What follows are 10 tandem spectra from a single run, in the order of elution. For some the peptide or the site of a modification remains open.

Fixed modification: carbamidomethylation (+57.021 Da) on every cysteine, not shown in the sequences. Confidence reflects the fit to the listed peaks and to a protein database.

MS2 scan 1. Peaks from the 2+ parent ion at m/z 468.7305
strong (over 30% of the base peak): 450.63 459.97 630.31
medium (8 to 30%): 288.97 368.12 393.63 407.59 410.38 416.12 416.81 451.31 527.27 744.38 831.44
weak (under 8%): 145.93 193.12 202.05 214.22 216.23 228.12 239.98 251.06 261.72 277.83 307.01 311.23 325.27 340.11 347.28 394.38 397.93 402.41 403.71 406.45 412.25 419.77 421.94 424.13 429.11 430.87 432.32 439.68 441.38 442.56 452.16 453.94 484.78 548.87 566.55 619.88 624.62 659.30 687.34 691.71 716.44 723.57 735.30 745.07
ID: RGPVGYGGSS
Probability: 99%
Molecular formula: C39H61N13O14; Cleavages seen: 6 of 9; Protein: Major ampullate spidroin 3B variant 1 (MaSp3B1, A0A8X6QY90); Protein positions: 1057-1066
Identified fragments: 193.12 [y2] | 311.23 [b3] | 410.38 [b4] | 459.97 [prec-H2O^2] | 527.27 [y6] | 630.31 [b6] | 687.34 [b7] | 744.38 [b8] | 831.44 [b9]

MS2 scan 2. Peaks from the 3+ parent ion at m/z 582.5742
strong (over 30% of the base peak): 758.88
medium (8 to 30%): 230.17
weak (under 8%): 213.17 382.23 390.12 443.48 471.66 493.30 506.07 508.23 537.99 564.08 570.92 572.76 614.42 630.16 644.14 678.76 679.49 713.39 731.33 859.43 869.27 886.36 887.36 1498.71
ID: DDKN[Deamidated]GPCVKPDECPN
Probability: 80%
Could also be: anything else (20%)
Identified fragments: 230.17 [y2] | 390.12 [y3] | 678.76 [b12^2] | 713.39 [y6-H2O] | 731.33 [y6] | 859.43 [y7] | 887.36 [b8]

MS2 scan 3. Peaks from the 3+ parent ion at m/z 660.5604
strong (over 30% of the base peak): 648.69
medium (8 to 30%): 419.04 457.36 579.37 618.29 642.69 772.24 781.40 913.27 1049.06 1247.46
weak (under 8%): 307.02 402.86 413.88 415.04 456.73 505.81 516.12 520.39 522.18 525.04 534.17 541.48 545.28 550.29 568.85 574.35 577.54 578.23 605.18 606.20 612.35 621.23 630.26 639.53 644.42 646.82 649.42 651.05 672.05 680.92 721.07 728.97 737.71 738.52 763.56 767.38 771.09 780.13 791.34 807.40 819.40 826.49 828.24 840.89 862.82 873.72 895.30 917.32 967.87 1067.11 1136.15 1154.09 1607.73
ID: no peptide assigned

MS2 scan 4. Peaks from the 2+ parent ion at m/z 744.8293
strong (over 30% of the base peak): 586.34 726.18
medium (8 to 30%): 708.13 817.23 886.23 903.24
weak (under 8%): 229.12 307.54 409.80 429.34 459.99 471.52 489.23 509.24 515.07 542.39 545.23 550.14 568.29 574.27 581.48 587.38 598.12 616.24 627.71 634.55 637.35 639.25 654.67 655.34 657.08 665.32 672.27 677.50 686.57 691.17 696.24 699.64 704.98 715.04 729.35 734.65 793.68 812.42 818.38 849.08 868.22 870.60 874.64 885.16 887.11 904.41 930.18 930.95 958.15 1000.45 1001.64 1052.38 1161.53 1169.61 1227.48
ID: GGNVCAIACPPGCR
Probability: 99%
Molecular formula: C58H97N21O19S3; Cleavages seen: 5 of 13
Identified fragments: 489.23 [y4] | 542.39 [b6-NH3] | 586.34 [y5] | 587.38 [y5 13C] | 655.34 [b7-NH3] | 672.27 [b7] | 708.13 [y13-NH3^2] | 726.18 [b8-NH3] | 817.23 [y7] | 818.38 [y7 13C] | 886.23 [b9-NH3] | 887.11 [b9-NH3 13C] | 903.24 [b9] | 904.41 [b9 13C] | 1000.45 [b10] | 1001.64 [y9] | 1161.53 [y10]

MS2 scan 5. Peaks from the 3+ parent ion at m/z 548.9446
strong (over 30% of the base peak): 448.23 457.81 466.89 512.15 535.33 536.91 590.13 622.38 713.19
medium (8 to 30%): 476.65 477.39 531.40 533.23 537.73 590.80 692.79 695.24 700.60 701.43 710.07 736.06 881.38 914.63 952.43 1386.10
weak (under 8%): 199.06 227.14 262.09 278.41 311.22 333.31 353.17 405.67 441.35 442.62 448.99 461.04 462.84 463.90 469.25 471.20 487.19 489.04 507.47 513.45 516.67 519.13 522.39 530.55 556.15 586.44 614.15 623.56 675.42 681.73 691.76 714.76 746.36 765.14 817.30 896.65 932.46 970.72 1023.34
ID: ILGGN[Deamidated]SAVPAAASSDASR
Probability: 90%
Molecular formula: C67H113N21O27; Cleavages seen: 12 of 17; Protein: Major ampullate spidroin 1D variant 1 (MaSp1D1, A0A8X6QZ34); Protein positions: 1160-1177
Identified fragments: 199.06 [a2] | 227.14 [b2] | 262.09 [y2] | 333.31 [y3] | 405.67 [b9^2] | 441.35 [b10^2] | 448.23 [y4] | 457.81 [y10-H2O^2] | 466.89 [y10^2] | 476.65 [b11^2] | 512.15 [b12^2] | 535.33 [y5] | 590.13 [b14-H2O^2] | 614.15 [b7] | 622.38 [y6] | 623.56 [y6 13C] | 675.42 [y7-H2O] | 692.79 [b16^2] | 695.24 [b8-H2O] | 710.07 [y16^2] | 713.19 [b8] | 736.06 [b17^2] | 746.36 [y8-H2O] | 817.30 [y9-H2O] | 881.38 [b10] | 932.46 [y10] | 952.43 [b11] | 1023.34 [b12]

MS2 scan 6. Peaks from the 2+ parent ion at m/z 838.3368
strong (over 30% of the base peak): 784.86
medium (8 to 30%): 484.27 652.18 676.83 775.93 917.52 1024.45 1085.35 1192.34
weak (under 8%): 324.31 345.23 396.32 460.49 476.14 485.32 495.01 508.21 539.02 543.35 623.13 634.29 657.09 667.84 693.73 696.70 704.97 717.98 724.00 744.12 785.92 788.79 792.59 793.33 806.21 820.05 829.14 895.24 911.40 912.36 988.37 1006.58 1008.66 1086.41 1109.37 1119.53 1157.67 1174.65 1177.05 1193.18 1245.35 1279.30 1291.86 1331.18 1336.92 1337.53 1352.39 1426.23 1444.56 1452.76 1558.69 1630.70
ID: CYCPAP[Oxidation]YCQDIGR
Probability: 60%
Could also be: anything else (40%)
Identified fragments: 345.23 [y3] | 484.27 [b3] | 485.32 [b3 13C] | 634.29 [b5-H2O] | 652.18 [b5] | 676.83 [y11^2] | 1024.45 [y8] | 1192.34 [y10] | 1193.18 [y10 13C] | 1352.39 [y11]

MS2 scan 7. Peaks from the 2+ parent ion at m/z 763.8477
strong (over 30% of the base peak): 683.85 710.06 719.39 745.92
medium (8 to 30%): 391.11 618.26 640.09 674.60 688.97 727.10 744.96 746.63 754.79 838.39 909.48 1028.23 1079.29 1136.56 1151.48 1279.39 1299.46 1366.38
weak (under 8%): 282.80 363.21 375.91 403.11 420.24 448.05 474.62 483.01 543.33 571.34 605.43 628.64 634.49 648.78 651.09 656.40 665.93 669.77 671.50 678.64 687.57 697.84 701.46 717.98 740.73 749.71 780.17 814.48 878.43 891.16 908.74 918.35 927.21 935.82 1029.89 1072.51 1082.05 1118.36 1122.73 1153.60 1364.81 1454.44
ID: GIGYGPGSGYGGGSGAAAA
Probability: 45%
Could also be: GLGYGPGSGYGGGSGAAAA (45%)
Identified fragments, taking the likeliest candidate: 363.21 [a4] | 391.11 [b4] | 420.24 [a5] | 448.05 [b5] | 618.26 [y9] | 688.97 [b8] | 745.92 [b9] | 754.79 [prec-H2O^2] | 838.39 [y11] | 909.48 [b10] | 1079.29 [y14] | 1118.36 [y15-H2O] | 1136.56 [y15] | 1299.46 [y16] | 1366.38 [b17]

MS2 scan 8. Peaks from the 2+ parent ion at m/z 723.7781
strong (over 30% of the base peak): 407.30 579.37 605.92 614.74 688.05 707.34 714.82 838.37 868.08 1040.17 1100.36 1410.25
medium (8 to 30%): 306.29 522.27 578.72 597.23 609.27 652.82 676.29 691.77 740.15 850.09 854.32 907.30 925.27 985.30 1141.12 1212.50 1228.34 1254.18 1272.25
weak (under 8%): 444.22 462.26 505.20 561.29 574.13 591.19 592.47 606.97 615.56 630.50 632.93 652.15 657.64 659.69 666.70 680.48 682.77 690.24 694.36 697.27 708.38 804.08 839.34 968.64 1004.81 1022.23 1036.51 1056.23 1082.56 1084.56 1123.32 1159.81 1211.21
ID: SMQDM[Oxidation]MQGDTMR
Probability: 99%
Molecular formula: C53H91N17O22S4; Cleavages seen: 11 of 11; Protein: Major ampullate spidroin 3C variant 1 (MaSp3C1, A0A8X6USJ2); Protein positions: 23-34
Identified fragments: 306.29 [y2] | 407.30 [y3] | 444.22 [b4-H2O] | 462.26 [b4] | 505.20 [y4-NH3] | 522.27 [y4] | 561.29 [y5-H2O] | 579.37 [y5] | 591.19 [b5-H2O] | 605.92 [y10-H2O^2] | 609.27 [b5] | 614.74 [y10^2] | 680.48 [y11^2] | 690.24 [y6-NH3] | 707.34 [y6] | 708.38 [y6 13C] | 714.82 [prec-H2O^2] | 740.15 [b6] | 838.37 [y7] | 839.34 [y7 13C] | 850.09 [b7-H2O] | 868.08 [b7] | 907.30 [b8-H2O] | 925.27 [b8] | 985.30 [y8] | 1022.23 [b9-H2O] | 1040.17 [b9] | 1100.36 [y9] | 1123.32 [b10-H2O] | 1141.12 [b10] | 1228.34 [y10] | 1254.18 [b11-H2O] | 1272.25 [b11]

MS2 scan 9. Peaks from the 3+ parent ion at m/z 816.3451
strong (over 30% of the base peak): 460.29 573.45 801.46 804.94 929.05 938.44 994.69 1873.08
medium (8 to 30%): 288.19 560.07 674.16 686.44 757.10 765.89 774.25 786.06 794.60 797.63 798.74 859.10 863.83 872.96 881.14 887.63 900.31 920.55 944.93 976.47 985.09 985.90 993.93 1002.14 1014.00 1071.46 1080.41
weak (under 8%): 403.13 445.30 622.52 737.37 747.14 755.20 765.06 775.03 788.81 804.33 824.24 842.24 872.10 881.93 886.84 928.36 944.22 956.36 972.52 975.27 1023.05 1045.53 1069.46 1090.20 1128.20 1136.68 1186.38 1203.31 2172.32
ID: DNQSDNGQDDNDN[Deamidated]NVDILGDLR
Probability: 35%
Could also be: DNQSDNGQDDNDNN[Deamidated]VDILGDLR (25%); DNQSDNGQDDN[Deamidated]DNNVDILGDLR (20%); DNQSDN[Deamidated]GQDDNDNNVDILGDLR (10%); anything else (10%)
Protein: Uncharacterized protein (NPIL_72661, A0A8X6MMH5); Protein positions: 550-571
Identified fragments, taking the likeliest candidate: 288.19 [y2] | 403.13 [y3] | 445.30 [b4] | 460.29 [y4] | 560.07 [b5] | 573.45 [y5] | 674.16 [b6] | 686.44 [y6] | 737.37 [y13^2] | 774.25 [b14^2] | 786.06 [y14-H2O^2] | 794.60 [y14^2] | 801.46 [y7] | 842.24 [b8-NH3] | 859.10 [y15^2] | 881.14 [b16^2] | 887.63 [y16^2] | 900.31 [y8] | 929.05 [b17-H2O^2] | 956.36 [b9-H2O] | 994.69 [b18^2] | 1002.14 [y18^2] | 1014.00 [b19-H2O^2] | 1023.05 [b19^2] | 1045.53 [y19^2] | 1071.46 [b20-H2O^2 or b10-H2O] | 1080.41 [b20^2] | 1128.20 [b21-H2O^2] | 1186.38 [b11-NH3] | 1203.31 [b11]

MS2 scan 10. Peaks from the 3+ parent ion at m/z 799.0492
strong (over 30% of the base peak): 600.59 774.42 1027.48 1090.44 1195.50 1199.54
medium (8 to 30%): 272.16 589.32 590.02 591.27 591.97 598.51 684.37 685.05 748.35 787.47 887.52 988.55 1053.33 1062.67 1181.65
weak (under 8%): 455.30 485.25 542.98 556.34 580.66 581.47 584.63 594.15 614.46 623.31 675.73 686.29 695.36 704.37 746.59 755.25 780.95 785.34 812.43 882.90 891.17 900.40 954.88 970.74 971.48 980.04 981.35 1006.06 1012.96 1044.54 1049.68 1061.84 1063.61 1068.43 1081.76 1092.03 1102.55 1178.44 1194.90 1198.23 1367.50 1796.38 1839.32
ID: SKPAATGGN[Deamidated]DQPAPNTICENVPR
Probability: 95%
Molecular formula: C98H159N31O37S; Cleavages seen: 15 of 22; Protein: Spider silk-constituting element SpiCE-NMa2A1 (SpiCE-NMa2A1, A0A8X6UPN3); Protein positions: 25-47
Identified fragments: 272.16 [y2] | 455.30 [b5] | 485.25 [y4] | 556.34 [b6] | 590.02 [b13-H2O^2] | 598.51 [b13^2] | 600.59 [y10^2] | 614.46 [y5] | 684.37 [y12^2] | 695.36 [b15-H2O^2] | 704.37 [b15^2] | 748.35 [y13^2] | 774.42 [y6] | 785.34 [b9] | 887.52 [y7] | 900.40 [b10] | 988.55 [y8] | 1012.96 [b20^2] | 1062.67 [b21^2] | 1090.44 [y21^2] | 1102.55 [y9] | 1181.65 [y10-H2O] | 1199.54 [y10]

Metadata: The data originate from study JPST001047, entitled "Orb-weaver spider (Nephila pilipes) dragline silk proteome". The biological material was derived from Nephila pilipes. Proteolytic enzyme: trypsin. MS instrument: LTQ Orbitrap. The fragment scans are low resolution (about ±0.5 m/z).